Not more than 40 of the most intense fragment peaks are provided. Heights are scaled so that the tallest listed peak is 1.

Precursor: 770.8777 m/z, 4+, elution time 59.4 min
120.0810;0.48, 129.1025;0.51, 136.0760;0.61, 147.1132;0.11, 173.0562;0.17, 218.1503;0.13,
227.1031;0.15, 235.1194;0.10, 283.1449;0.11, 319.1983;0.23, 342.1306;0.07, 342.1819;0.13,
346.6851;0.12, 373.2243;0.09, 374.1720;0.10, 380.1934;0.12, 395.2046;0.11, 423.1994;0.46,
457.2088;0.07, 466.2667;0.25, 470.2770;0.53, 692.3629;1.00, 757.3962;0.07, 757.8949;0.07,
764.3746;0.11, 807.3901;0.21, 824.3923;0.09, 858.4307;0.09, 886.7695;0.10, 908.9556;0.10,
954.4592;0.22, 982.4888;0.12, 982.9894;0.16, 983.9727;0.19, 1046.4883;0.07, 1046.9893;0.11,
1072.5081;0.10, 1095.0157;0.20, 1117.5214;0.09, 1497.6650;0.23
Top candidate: (carb)-EIHPPFKPATGRPEDTFYFDPEFTAK
P(correct): 0.99
Elemental formula: C144H202N34O42; Monoisotopic mass: 3079.4716 Da; Precursor mass error: +3.3 ppm; Matched intensity: 87%; Protein match: Ribosomal protein S6 kinase alpha-3 (RPS6KA3, P51812); Position in protein: 339-364; Precursor neutral mass: 3079.482 Da; Order taken from the database: I2-H3, P4-F6, A9-D15, P21-E22
Fragment annotation: {"imm. F": 120.0810, "y1-H2O": 129.1025, "imm. Y": 136.0760, "y1": 147.1132, "b1": 173.0562, "y2": 218.1503, "int PE": 227.1031, "int HP": 235.1194, "y3": 319.1983, "int PED": 342.1306, "int PPF": 342.1819, "y6++": 346.6851, "int PFK": 373.2243, "int PEF": 374.1720, "a3": 395.2046, "b3": 423.1994, "y4": 466.2667, "int PPFK": 470.2770, "y6": 692.3629, "b6": 764.3746, "y7": 807.3901, "b15++": 858.4307, "y23+++": 886.7695, "b16++": 908.9556, "y8": 954.4592, "b17++": 982.4888, "b17++ 13C": 982.9894, "y18++": 1046.4883, "y18++ 13C": 1046.9893, "y19++": 1095.0157, "y9": 1117.5214}

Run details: The sample derives from Homo sapiens. Recorded for this sample: clinical group: histologically normal; time: adult; material: CD4+ T cells; extract: basic reversed-phase peptide fractionation; method: basic reversed-phase fractionation, LTQ Orbitrap Elite; fraction: 23. Protein digestion was performed with trypsin. Fragmentation type: HCD.